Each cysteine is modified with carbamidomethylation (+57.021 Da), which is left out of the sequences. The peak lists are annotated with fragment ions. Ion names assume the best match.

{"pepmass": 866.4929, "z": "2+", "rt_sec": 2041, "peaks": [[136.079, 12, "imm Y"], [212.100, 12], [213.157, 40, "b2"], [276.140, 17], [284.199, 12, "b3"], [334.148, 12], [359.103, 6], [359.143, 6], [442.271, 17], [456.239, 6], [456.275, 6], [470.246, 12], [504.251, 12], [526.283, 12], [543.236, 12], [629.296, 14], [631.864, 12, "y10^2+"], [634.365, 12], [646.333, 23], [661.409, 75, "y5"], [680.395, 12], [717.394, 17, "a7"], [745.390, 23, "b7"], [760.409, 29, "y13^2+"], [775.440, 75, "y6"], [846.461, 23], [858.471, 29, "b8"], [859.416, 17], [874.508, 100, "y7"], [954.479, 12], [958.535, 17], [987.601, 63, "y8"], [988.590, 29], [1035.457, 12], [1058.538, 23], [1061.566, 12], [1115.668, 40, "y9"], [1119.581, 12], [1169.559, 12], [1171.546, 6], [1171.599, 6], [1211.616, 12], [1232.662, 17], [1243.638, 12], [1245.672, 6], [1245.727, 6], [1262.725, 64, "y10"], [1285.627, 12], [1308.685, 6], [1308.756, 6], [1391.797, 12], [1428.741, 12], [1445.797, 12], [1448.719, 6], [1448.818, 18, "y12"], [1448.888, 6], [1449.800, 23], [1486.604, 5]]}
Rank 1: VLAGEFQIVNPYLLR 99%
Mods: none
Calculated mass: 1730.9719 Da
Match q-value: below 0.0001
Measured neutral mass: 1730.971 Da
Stretches of unproven order: V1-L2, G4-E5, P11-R15

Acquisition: Sample details: organism: Schwanniomyces etchellsii; strain: CECT 11406; material: yeast cells. Digestion: trypsin. Analysis was carried out on TripleTOF 6600+.